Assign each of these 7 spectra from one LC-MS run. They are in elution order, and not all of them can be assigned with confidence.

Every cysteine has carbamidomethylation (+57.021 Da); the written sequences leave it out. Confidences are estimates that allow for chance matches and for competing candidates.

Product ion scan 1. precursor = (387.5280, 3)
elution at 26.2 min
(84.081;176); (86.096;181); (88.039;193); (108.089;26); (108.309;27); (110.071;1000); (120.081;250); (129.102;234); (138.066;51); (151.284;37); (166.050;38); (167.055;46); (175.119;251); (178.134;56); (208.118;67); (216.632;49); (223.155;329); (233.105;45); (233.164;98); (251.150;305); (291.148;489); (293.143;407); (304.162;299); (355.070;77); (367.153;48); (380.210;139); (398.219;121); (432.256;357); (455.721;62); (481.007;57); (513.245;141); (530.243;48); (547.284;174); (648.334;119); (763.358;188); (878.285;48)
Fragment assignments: 84.081 [immonium K-NH3]; 86.096 [immonium L/I]; 88.039 [immonium D]; 110.071 [immonium H]; 120.081 [immonium F]; 175.119 [y1]; 208.118 [y3-NH3 2+]; 216.632 [y3 2+]; 223.155 [a2]; 251.150 [b2]; 304.162 [y2]; 380.210 [b3-H2O]; 398.219 [b3]; 432.256 [y3]; 455.721 [y7 2+]; 513.245 [b4]; 547.284 [y4]; 648.334 [y5]; 763.358 [y6]
Assignment: HLFDTDKER
Probability correct: 0.99
Precursor error: -0.0 ppm
Intensity explained: 71%
Protein's organism: Oryctolagus cuniculus
Observed mass: 1159.562 Da
Order not fixed by the main ion series: H1-L2

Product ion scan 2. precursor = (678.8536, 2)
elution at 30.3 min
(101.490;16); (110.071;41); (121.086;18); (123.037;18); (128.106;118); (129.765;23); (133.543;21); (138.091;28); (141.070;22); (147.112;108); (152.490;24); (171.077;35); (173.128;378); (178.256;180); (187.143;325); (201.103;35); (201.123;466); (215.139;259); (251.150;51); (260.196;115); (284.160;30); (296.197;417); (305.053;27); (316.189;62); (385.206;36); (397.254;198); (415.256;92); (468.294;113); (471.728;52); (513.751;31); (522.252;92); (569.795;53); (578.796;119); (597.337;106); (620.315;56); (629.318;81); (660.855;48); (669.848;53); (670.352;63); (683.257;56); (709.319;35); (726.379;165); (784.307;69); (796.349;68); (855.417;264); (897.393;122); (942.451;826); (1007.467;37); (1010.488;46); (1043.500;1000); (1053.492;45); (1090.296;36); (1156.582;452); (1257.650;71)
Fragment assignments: 110.071 [immonium H]; 147.112 [y1]; 173.128 [a2]; 187.143 [int TL-CO]; 201.123 [b2]; 215.139 [int TL]; 251.150 [int HL]; 260.196 [y2]; 296.197 [b3-H2O]; 316.189 [int TLT]; 397.254 [y3]; 415.256 [b4]; 468.294 [y4]; 471.728 [y8 2+]; 522.252 [y9 2+]; 569.795 [y10-H2O 2+]; 578.796 [y10 2+]; 597.337 [y5]; 620.315 [y11-H2O 2+]; 629.318 [y11 2+]; 669.848 [precursor-H2O 2+]; 670.352 [precursor-H2O 2+ isotope]; 726.379 [y6]; 855.417 [y7]; 942.451 [y8]; 1043.500 [y9]; 1156.582 [y10]
Assignment: VTLTSEEEAHLK
Probability correct: 0.99
Precursor error: -0.5 ppm
Intensity explained: 82%
Observed mass: 1355.693 Da
Order not fixed by the main ion series: none

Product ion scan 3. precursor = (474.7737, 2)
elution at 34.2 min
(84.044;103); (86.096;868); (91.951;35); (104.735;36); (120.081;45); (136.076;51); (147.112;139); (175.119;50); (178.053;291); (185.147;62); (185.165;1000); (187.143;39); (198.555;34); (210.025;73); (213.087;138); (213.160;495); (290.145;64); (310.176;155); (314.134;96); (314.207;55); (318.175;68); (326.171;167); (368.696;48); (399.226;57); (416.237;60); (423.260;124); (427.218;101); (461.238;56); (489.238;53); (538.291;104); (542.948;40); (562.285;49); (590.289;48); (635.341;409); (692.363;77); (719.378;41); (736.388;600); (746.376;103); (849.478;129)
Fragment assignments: 86.096 [immonium L/I]; 136.076 [immonium Y]; 147.112 [y1]; 185.165 [a2]; 213.087 [int PD]; 213.160 [b2]; 310.176 [y2]; 314.134 [int TPD]; 314.207 [b3]; 318.175 [y5 2+]; 326.171 [int PDL]; 368.696 [y6 2+]; 416.237 [y7-H2O 2+]; 423.260 [y3]; 427.218 [int LTPD]; 489.238 [int PDLY]; 538.291 [y4]; 635.341 [y5]; 736.388 [y6]; 849.478 [y7]
Assignment: VLTPDLYK
Probability correct: 0.99
Precursor error: +0.1 ppm
Intensity explained: 79%
Protein's organism: Oryctolagus cuniculus
Observed mass: 947.533 Da
Order not fixed by the main ion series: none

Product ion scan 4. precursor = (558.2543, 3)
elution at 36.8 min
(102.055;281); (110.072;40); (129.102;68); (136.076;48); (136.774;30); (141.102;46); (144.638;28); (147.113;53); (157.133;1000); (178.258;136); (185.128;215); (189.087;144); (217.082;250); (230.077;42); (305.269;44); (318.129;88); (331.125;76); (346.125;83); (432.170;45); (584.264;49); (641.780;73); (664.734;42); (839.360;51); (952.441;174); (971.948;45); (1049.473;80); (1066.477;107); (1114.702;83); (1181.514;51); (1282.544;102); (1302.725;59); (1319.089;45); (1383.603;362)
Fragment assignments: none made
Assignment: no reliable match
Observed mass: 1671.741 Da

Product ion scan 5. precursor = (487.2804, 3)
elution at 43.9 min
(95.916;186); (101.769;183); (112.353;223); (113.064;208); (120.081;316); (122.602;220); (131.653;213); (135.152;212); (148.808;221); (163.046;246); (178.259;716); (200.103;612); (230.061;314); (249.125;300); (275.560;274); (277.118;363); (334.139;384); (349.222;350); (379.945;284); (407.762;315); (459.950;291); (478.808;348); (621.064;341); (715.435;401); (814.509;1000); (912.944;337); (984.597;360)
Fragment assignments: 120.081 [immonium F]; 200.103 [b2]; 334.139 [int FEG]; 349.222 [y6-H2O 2+]; 407.762 [y7 2+]; 715.435 [y6]; 814.509 [y7]
Assignment: AQFEGIVADLIKR
Probability correct: 0.90
Precursor error: -0.1 ppm
Intensity explained: 37%
Protein's organism: Oryctolagus cuniculus
Observed mass: 1458.819 Da
Order not fixed by the main ion series: A1-Q2, F3-I6, A8-R13

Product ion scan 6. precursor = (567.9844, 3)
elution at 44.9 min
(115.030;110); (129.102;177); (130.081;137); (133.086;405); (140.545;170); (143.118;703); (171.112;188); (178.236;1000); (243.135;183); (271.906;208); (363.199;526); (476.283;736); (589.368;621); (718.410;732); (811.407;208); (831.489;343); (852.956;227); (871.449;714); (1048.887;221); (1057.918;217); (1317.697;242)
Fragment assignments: 143.118 [a2]; 171.112 [b2]; 243.135 [int LE]; 363.199 [y3]; 476.283 [y4]; 589.368 [y5]; 718.410 [y6]; 831.489 [y7]; 871.449 [b9]
Assignment: GIGSDKEAILELITSR
Probability correct: 0.90
Precursor error: +0.3 ppm
Intensity explained: 59%
Protein's organism: Oryctolagus cuniculus
Observed mass: 1700.931 Da
Order not fixed by the main ion series: G1-I2, G3-I9, T14-R16

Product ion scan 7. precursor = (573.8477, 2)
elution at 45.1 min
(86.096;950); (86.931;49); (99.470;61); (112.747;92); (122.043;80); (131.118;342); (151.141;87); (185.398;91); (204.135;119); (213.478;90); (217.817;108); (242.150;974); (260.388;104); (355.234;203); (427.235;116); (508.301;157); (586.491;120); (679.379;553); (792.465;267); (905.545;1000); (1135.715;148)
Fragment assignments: 86.096 [immonium L/I]; 204.135 [y2]; 242.150 [b2]; 355.234 [b3]; 508.301 [y9-H2O 2+]; 679.379 [y6]; 792.465 [y7]; 905.545 [y8]
Assignment: LQLLSQFLGK
Probability correct: 0.90
Precursor error: +0.0 ppm
Intensity explained: 74%
Protein's organism: Oryctolagus cuniculus
Observed mass: 1145.681 Da
Order not fixed by the main ion series: L1-Q2, S5-L8, G9-K10

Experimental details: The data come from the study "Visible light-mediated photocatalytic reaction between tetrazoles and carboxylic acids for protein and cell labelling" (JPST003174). The study develops a visible light-driven photocatalytic conversion of tetrazoles into nitrile imines that react with carboxylic acids in water, used to label carboxylic acid residues in proteins. Purified model proteins (bovine serum albumin, aldolase, chymotrypsinogen, glutathione S-transferase) and a control versus probe-treated sample were analysed by mass spectrometry to identify labelled sites. Recorded for this sample: material: aldolase protein. Enzyme used for proteolysis: trypsin. Tandem mass spectra were obtained by HCD.